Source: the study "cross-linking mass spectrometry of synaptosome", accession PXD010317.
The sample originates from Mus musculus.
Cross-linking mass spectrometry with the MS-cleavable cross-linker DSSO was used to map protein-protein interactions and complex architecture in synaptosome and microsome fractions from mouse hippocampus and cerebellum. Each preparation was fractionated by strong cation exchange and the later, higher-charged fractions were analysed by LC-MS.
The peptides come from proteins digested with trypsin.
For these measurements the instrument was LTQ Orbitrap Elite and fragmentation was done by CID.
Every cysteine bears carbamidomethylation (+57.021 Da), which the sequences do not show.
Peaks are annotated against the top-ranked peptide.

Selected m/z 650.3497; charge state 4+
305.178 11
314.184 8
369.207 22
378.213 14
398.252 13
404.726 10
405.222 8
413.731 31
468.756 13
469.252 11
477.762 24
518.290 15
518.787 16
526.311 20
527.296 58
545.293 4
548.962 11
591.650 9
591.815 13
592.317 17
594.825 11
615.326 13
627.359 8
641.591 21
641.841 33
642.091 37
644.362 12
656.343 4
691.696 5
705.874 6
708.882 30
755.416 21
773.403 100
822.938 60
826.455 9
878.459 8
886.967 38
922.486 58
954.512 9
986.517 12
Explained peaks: 305.178 is b5-H2O++, 314.184 is b5++, 369.207 is b6-H2O++, 378.213 is b6++, 398.252 is b3, 404.726 is b7-H2O++, 405.222 is b7-NH3++, 413.731 is b7++, 468.756 is b8-H2O++, 469.252 is b8-NH3++, 477.762 is b8++, 518.290 is b9-H2O++, 518.787 is b9-NH3++, 526.311 is b4, 527.296 is b9++, 545.293 is y9++, 548.962 is y14+++, 591.650 is y15+++, 591.815 is b10++, 592.317 is b10++ isotope, 594.825 is y10++, 615.326 is y16+++, 627.359 is b5, 644.362 is y11++, 656.343 is b11++, 691.696 is y18+++, 705.874 is b12++, 708.882 is y12++, 755.416 is b6, 773.403 is y13++, 822.938 is y14++, 826.455 is b7, 878.459 is y15-NH3++, 886.967 is y15++, 922.486 is y16++, 954.512 is b8, 986.517 is y17++
Peptide: RLQQTQAQVEEVVDIMRVNVDK
ID confidence: 0.99
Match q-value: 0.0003; Species: Mus musculus; Neutral mass: 2597.370 Da; Order not fixed by the main ion series: R1-Q3, D14-K22